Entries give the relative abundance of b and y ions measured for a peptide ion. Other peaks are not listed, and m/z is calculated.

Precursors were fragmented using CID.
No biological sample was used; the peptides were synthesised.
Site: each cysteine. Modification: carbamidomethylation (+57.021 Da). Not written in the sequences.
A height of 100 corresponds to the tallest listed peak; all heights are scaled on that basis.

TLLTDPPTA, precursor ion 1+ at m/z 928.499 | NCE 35
(288.155,4) "y3"
(328.223,1) "b3"
(385.208,100) "y4"
(429.271,1) "b4"
(500.235,7) "y5"
(544.298,2) "b5"
(601.283,4) "y6"
(641.350,3) "b6"
(714.367,8) "y7"
(738.403,2) "b7"
(827.451,1) "y8"
(839.451,26) "b8"

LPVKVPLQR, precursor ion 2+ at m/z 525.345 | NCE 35
(175.119,5) "y1"
(211.144,11) "b2"
(257.161,1) "y4(2+)"
(269.192,1) "b5(2+)"
(303.178,2) "y2"
(306.695,1) "y5(2+)"
(310.213,12) "b3"
(370.742,8) "y6(2+)"
(374.260,1) "b7(2+)"
(416.262,2) "y3"
(420.277,13) "y7(2+)"
(438.289,21) "b8(2+)"
(438.307,21) "b4"
(468.803,100) "y8(2+)"
(513.314,93) "y4"
(537.376,21) "b5"
(612.383,64) "y5"
(634.429,1) "b6"
(740.478,52) "y6"
(747.513,3) "b7"
(839.546,26) "y7"
(875.571,6) "b8"
(936.599,2) "y8"

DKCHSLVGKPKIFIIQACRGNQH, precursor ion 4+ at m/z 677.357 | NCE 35
(204.438,1) "y5(3+)"
(210.088,1) "b5(3+)"
(228.104,1) "y4(2+)"
(244.129,5) "b2"
(271.113,1) "b4(2+)"
(281.461,1) "y7(3+)"
(284.135,3) "y2"
(299.813,2) "b8(3+)"
(306.154,1) "y5(2+)"
(314.629,2) "b5(2+)"
(324.147,1) "y8(3+)"
(342.511,2) "b9(3+)"
(371.171,2) "b6(2+)"
(386.169,5) "y6(2+)"
(398.178,4) "y3"
(399.537,3) "y10(3+)"
(404.160,8) "b3"
(417.561,2) "b11(3+)"
(420.705,3) "b7(2+)"
(421.688,5) "y7(2+)"
(449.216,2) "b8(2+)"
(455.200,6) "y4"
(455.255,6) "b12(3+)"
(485.717,5) "y8(2+)"
(486.254,5) "y12(3+)"
(504.278,6) "b13(3+)"
(513.263,16) "b9(2+)"
(528.952,3) "y13(3+)"
(541.219,12) "b4"
(541.973,11) "b14(3+)"
(542.259,11) "y9(2+)"
(561.303,18) "y14(3+)"
(561.790,30) "b10(2+)"
(598.801,11) "y10(2+)"
(611.301,9) "y5"
(622.354,13) "b16(3+)"
(625.837,11) "b11(2+)"
(628.251,9) "b5"
(646.033,18) "b17(3+)"
(656.032,25) "y17(3+)"
(682.379,4) "b12(2+)"
(693.726,12) "y18(3+)"
(699.376,3) "b18(3+)"
(722.737,22) "y19(3+)"
(728.878,32) "y12(2+)"
(741.335,11) "b6"
(751.410,12) "b19(3+)"
(768.423,43) "y20(3+)"
(770.417,16) "b20(3+)"
(771.331,20) "y6"
(792.925,9) "y13(2+)"
(808.431,18) "b21(3+)"
(812.456,29) "b14(2+)"
(821.767,79) "y21(3+)"
(840.403,20) "b7"
(841.451,100) "y14(2+)"
(842.369,45) "y7"
(864.465,4) "y22(3+)"
(868.998,8) "b15(2+)"
(897.425,9) "b8"
(905.499,8) "y15(2+)"
(933.027,4) "b16(2+)"
(934.010,13) "y16(2+)"
(968.545,4) "b17(2+)"
(970.427,12) "y8"
(983.544,9) "y17(2+)"
(1025.520,14) "b9"
(1040.086,6) "y18(2+)"
(1048.561,2) "b18(2+)"
(1083.511,16) "y9"
(1083.602,16) "y19(2+)"
(1122.572,1) "b10"
(1126.611,2) "b19(2+)"
(1152.131,1) "y20(2+)"
(1155.122,7) "b20(2+)"
(1196.595,3) "y10"
(1212.144,4) "b21(2+)"
(1250.667,1) "b11"
(1343.664,2) "y11"
(1363.751,1) "b12"
(1456.748,1) "y12"
(1681.896,1) "y14"

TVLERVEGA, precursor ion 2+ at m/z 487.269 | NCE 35
(147.076,4) "y2"
(201.123,32) "b2"
(266.148,1) "y5(2+)"
(276.119,2) "y3"
(300.179,1) "b5(2+)"
(314.207,5) "b3"
(349.713,1) "b6(2+)"
(375.187,2) "y4"
(387.211,23) "y7(2+)"
(414.235,7) "b7(2+)"
(436.745,1) "y8(2+)"
(442.745,9) "b8(2+)"
(443.250,7) "b4"
(531.289,7) "y5"
(599.351,3) "b5"
(660.331,16) "y6"
(698.420,10) "b6"
(773.415,100) "y7"
(827.462,20) "b7"
(872.484,1) "y8"
(884.484,1) "b8"

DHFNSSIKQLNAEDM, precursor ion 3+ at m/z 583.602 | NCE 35
(253.093,1) "b2"
(265.085,13) "y2"
(301.122,1) "b5(2+)"
(344.638,1) "b6(2+)"
(394.128,4) "y3"
(400.162,1) "b3"
(401.180,1) "b7(2+)"
(465.165,9) "y4"
(465.227,9) "b8(2+)"
(514.204,1) "b4"
(529.257,3) "b9(2+)"
(531.268,1) "y9(2+)"
(574.784,2) "y10(2+)"
(585.799,1) "b10(2+)"
(601.237,1) "b5"
(618.300,1) "y11(2+)"
(642.820,19) "b11(2+)"
(675.322,1) "y12(2+)"
(678.339,28) "b12(2+)"
(688.269,2) "b6"
(692.292,2) "y6"
(742.860,89) "b13(2+)"
(748.856,1) "y13(2+)"
(800.374,100) "b14(2+)"
(801.353,37) "b7"
(817.386,1) "y14(2+)"
(820.351,3) "y7"
(929.448,1) "b8"
(948.445,1) "y8"
(1057.506,1) "b9"
(1061.530,1) "y9"
(1170.590,1) "b10"
(1349.637,1) "y12"

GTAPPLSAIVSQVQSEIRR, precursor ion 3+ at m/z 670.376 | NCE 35
(230.114,2) "b3"
(287.177,1) "y4(2+)"
(327.166,2) "b4"
(331.220,1) "y2"
(394.722,1) "y6(2+)"
(424.219,3) "b5"
(444.257,3) "y7(2+)"
(444.304,3) "y3"
(508.286,3) "y8(2+)"
(537.303,5) "b6"
(601.336,4) "y10(2+)"
(624.335,6) "b7"
(657.878,37) "y11(2+)"
(660.379,5) "y5"
(693.397,12) "y12(2+)"
(695.372,2) "b8"
(736.913,18) "y13(2+)"
(788.437,3) "y6"
(793.455,9) "y14(2+)"
(841.981,100) "y15(2+)"
(887.506,3) "y7"
(907.525,2) "b10"
(918.005,5) "b18(2+)"
(926.026,80) "y17(2+)"
(976.550,2) "y18(2+)"
(994.557,1) "b11"
(1015.564,1) "y8"
(1102.596,1) "y9"
(1122.615,1) "b12"
(1201.665,1) "y10"
(1221.684,1) "b13"
(1385.786,1) "y12"

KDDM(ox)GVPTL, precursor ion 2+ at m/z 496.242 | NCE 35
(233.150,2) "y2"
(244.129,1) "b2"
(282.110,1) "b5(2+)"
(330.202,87) "y3"
(359.156,1) "b3"
(380.171,2) "b7(2+)"
(429.271,1) "y4"
(430.695,6) "b8(2+)"
(506.192,1) "b4"
(563.213,1) "b5"
(633.328,1) "y6"
(662.281,100) "b6"
(748.355,1) "y7"
(759.334,1) "b7"
(860.382,8) "b8"

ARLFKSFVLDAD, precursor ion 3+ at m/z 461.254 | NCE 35
(134.045,2) "y1"
(171.118,2) "b3(2+)"
(205.082,4) "y2"
(228.146,1) "b2"
(308.700,3) "b5(2+)"
(320.109,6) "y3"
(341.230,4) "b3"
(352.216,3) "b6(2+)"
(425.750,6) "b7(2+)"
(433.193,15) "y4"
(447.732,12) "y8(2+)"
(475.285,56) "b8(2+)"
(488.298,7) "b4"
(531.827,39) "b9(2+)"
(532.261,21) "y5"
(577.808,2) "y10(2+)"
(589.340,44) "b10(2+)"
(616.393,4) "b5"
(624.859,100) "b11(2+)"
(679.330,2) "y6"
(703.425,1) "b6"
(850.493,1) "b7"

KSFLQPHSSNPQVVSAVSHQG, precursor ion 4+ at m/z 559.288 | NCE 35
(171.082,1) "y3(2+)"
(182.105,1) "b3(2+)"
(204.098,2) "y2"
(216.134,1) "b2"
(264.132,1) "y5(2+)"
(280.157,1) "b7(3+)"
(299.651,1) "y6(2+)"
(309.168,1) "b8(3+)"
(338.179,1) "b9(3+)"
(341.157,9) "y3"
(343.167,7) "y7(2+)"
(351.203,2) "b6(2+)"
(363.203,1) "b3"
(376.193,3) "b10(3+)"
(392.701,12) "y8(2+)"
(408.544,2) "b11(3+)"
(428.189,23) "y4"
(442.235,6) "y9(2+)"
(463.248,3) "b8(2+)"
(476.287,3) "b4"
(506.265,5) "y10(2+)"
(506.764,5) "b9(2+)"
(517.276,80) "b14(3+)"
(527.257,38) "y5"
(544.269,6) "y16(3+)"
(546.286,23) "b15(3+)"
(554.791,1) "y11(2+)"
(563.786,13) "b10(2+)"
(569.965,11) "b16(3+)"
(598.294,17) "y6"
(602.988,30) "b17(3+)"
(611.812,5) "y12(2+)"
(612.312,3) "b11(2+)"
(624.650,2) "y18(3+)"
(631.999,26) "b18(3+)"
(655.328,2) "y13(2+)"
(673.673,3) "y19(3+)"
(676.341,58) "b12(2+)"
(677.685,41) "b19(3+)"
(685.326,45) "y7"
(701.398,3) "b6"
(702.684,6) "y20(3+)"
(720.371,11) "b20(3+)"
(725.875,100) "b13(2+)"
(767.374,5) "y15(2+)"
(775.410,37) "b14(2+)"
(784.395,18) "y8"
(818.926,4) "b15(2+)"
(838.457,1) "b7"
(854.444,17) "b16(2+)"
(883.463,4) "y9"
(903.979,1) "b17(2+)"
(925.489,1) "b8"
(936.472,1) "y18(2+)"
(947.495,1) "b18(2+)"
(1011.522,1) "y10"
(1012.521,1) "b9"
(1108.575,1) "y11"
(1126.564,1) "b10"

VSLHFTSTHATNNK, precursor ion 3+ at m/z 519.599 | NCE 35
(147.113,1) "y1"
(187.108,14) "b2"
(188.103,1) "y3(2+)"
(219.129,1) "b4(2+)"
(261.156,5) "y2"
(274.145,2) "y5(2+)"
(300.192,3) "b3"
(342.675,26) "y6(2+)"
(343.187,8) "b6(2+)"
(375.199,5) "y3"
(393.199,12) "y7(2+)"
(436.715,11) "y8(2+)"
(437.227,22) "b8(2+)"
(437.251,22) "b4"
(476.246,35) "y4"
(505.756,41) "b9(2+)"
(541.275,20) "b10(2+)"
(547.283,58) "y5"
(560.773,87) "y10(2+)"
(584.319,11) "b5"
(591.799,6) "b11(2+)"
(629.302,100) "y11(2+)"
(648.820,11) "b12(2+)"
(684.342,16) "y6"
(685.844,44) "y12(2+)"
(705.842,17) "b13(2+)"
(729.360,51) "y13(2+)"
(772.399,5) "b7"
(785.390,4) "y7"
(872.422,4) "y8"
(873.446,12) "b8"
(973.470,5) "y9"
(1081.542,1) "b10"
(1120.538,4) "y10"
(1182.590,1) "b11"

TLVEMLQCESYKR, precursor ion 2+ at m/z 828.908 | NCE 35
(303.214,8) "y2"
(314.207,6) "b3"
(443.250,11) "b4"
(466.277,16) "y3"
(485.724,1) "y7(2+)"
(542.266,6) "y8(2+)"
(553.309,42) "y4"
(574.291,14) "b5"
(607.786,30) "y9(2+)"
(672.308,51) "y10(2+)"
(682.352,27) "y5"
(687.375,44) "b6"
(721.842,100) "y11(2+)"
(741.852,4) "b12(2+)"
(778.384,22) "y12(2+)"
(815.433,28) "b7"
(842.383,72) "y6"
(970.441,88) "y7"
(975.464,7) "b8"
(1083.525,69) "y8"
(1104.506,5) "b9"
(1191.538,3) "b10"
(1214.566,41) "y9"
(1343.608,33) "y10"
(1354.602,1) "b11"
(1442.677,12) "y11"
(1482.697,20) "b12"
(1555.761,1) "y12"